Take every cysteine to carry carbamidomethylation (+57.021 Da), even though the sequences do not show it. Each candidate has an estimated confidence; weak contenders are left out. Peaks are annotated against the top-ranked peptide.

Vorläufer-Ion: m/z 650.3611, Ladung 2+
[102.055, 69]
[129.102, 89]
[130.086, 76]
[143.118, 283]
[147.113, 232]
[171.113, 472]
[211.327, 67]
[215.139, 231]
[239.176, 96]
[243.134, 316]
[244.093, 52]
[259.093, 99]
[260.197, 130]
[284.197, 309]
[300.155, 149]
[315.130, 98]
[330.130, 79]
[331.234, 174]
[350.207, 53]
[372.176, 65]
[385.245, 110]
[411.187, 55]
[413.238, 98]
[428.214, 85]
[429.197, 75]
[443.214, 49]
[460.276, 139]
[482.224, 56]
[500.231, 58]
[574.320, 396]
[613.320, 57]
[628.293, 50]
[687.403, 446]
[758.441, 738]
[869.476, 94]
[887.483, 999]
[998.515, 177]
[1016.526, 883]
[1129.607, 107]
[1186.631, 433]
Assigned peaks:
- 147.113: y1+
- 260.197: y2+
- 331.234: y3+
- 460.276: y4+
- 574.320: y5+
- 687.403: y6+
- 758.441: y7+
- 887.483: y8+
- 1016.526: y9+
- 1129.607: y10+
- 1186.631: y11+
- 171.113: b2+
- 284.197: b3+
- 413.238: b4+
- 613.320: b6+
- 129.102: y1-H2O+
- 130.086: y1-NH3+
- 869.476: y8-H2O+
- 998.515: y9-H2O+
- 143.118: a2+
- 385.245: a4+
- 215.139: internal-LE-CO
- 243.134: internal-LE
- 244.093: internal-NE
- 259.093: internal-EE
- 300.155: internal-GLE
- 315.130: internal-NEA
- 330.130: internal-EEA
- 372.176: internal-LEE
- 428.214: internal-EALN
- 429.197: internal-GLEE
- 443.214: internal-LEEA
- 102.055: imm(E)
Leading candidate: LGLEEALNEALK, secure
PTMs: none | Formula: C57H98N14O20 | Precursor mass error: -0.4 ppm | Share of listed intensity explained: 95% | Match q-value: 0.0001 | Protein match: Methionine synthase (metH, Q55786) | Position in protein: 652-663 | Order not fixed by the main ion series: none

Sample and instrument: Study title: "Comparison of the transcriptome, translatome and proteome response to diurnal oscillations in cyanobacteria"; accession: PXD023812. Species sampled: Synechocystis sp. PCC 6803 substr. GT-I. Experimental condition: strain: PCC 6803 substrain GT-I; material: cells; medium: BG-11; setting: turbidostat photobioreactor, artificial day-night light regime, 7% CO2. The proteins were cleaved with trypsin. MS2 spectra: HCD, acquired on Q Exactive HF.